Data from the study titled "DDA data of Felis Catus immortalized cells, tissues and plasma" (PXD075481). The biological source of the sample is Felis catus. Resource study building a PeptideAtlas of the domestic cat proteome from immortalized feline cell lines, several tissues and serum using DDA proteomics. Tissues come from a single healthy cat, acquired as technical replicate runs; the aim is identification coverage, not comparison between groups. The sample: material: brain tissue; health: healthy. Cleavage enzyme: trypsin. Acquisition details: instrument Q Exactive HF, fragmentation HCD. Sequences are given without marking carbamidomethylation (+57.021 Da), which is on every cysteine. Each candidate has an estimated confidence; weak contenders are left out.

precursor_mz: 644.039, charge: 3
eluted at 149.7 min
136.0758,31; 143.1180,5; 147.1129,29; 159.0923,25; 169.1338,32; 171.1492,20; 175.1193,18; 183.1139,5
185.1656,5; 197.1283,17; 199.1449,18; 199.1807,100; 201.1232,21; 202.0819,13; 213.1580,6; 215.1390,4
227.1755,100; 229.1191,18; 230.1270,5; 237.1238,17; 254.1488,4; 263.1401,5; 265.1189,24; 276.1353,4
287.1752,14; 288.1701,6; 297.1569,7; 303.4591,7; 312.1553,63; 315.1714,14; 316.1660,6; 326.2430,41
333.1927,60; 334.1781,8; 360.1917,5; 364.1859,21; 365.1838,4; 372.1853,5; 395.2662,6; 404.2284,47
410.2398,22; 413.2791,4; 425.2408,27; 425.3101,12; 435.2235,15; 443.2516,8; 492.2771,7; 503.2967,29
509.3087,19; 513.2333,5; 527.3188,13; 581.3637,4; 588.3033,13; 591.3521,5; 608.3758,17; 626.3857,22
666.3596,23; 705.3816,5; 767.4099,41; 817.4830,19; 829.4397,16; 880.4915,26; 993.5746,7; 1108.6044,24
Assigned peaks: {"136.08": "imm(Y)", "147.11": "y1", "159.09": "imm(W)", "169.13": "int. PV-CO", "171.15": "int. VV-CO", "185.17": "int. LV-CO", "197.13": "int. PV", "199.14": "int. VV", "199.18": "a2", "201.12": "int. DI-CO", "202.08": "int. SN", "213.16": "int. LV", "215.14": "int. LT", "227.18": "b2", "229.12": "int. DI", "237.12": "int. TY-CO", "263.14": "int. YV", "265.12": "int. TY", "312.16": "int. PVD", "316.17": "y2-NH3", "326.24": "b3", "333.19": "y2", "334.18": "int. YVA", "364.19": "int. TYV", "404.23": "y3", "425.24": "int. PVDI", "425.31": "b4", "435.22": "int. TYVA", "443.25": "int. DILT", "503.30": "y4", "608.38": "b6-H2O", "626.39": "b6", "666.36": "y5", "767.41": "y6", "880.49": "y7", "993.57": "y8", "1108.60": "y9"}
Peptide candidates:
- LLVVSNPVDILTYVAWK: good
- LIVVSNPVDILTYVAWK: speculative
I/L variants: identical fragment masses.
Chemical formula: C93H148N20O24; Theoretical neutral mass: 1929.0975 Da; Intensity explained: 80%; Observed mass: 1929.095 Da; Order taken from the database: S5-N6, P7-V8